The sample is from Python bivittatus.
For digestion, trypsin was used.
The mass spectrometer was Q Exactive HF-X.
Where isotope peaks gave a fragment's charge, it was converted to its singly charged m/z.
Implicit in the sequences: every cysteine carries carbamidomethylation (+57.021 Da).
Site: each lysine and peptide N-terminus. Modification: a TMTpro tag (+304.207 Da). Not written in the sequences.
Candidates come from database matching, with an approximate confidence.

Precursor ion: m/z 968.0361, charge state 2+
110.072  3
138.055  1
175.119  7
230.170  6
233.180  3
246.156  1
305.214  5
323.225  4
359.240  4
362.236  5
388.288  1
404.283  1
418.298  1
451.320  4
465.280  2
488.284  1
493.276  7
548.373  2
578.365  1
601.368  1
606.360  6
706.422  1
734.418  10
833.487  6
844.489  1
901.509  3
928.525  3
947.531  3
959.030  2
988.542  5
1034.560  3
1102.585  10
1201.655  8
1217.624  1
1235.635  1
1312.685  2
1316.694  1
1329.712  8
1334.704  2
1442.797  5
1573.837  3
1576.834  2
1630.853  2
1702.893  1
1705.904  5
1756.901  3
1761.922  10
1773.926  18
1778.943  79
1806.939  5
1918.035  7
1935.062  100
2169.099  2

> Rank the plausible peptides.
GMLQVNSGGSVLELAR
Reliability: confident, 99%
Could also be: -

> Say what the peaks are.
y1 (175.119); y2 (246.156); cleaved tag (305.214); y3 (359.240); b1 (362.236); a2 (465.280); y4 (488.284); b2 (493.276); a3 (578.365); y5 (601.368); b3 (606.360); a4 (706.422); b4 (734.418); b5 (833.487); y8 (844.489); y9 (901.509); b6 (947.531); precursor-H2O++ (959.030); y10 (988.542); b7 (1034.560); y11 (1102.585); y12 (1201.655); b10-H2O (1217.624); b10 (1235.635); y13-NH3 (1312.685); b11-H2O (1316.694); y13 (1329.712); b11 (1334.704); y14 (1442.797); y15 (1573.837); b13 (1576.834); precursor (1935.062)

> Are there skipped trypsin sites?
There are none.

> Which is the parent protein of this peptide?
Complement C1q subcomponent subunit A (C1QA, A0A9F5MVI8), residues 193 to 208.

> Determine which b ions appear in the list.
b1, b2, b3, b4, b5, b6, b7, b10, b11 and b13.

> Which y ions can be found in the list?
y1, y2, y3, y4, y5, y8, y9, y10, y11, y12, y13, y14 and y15.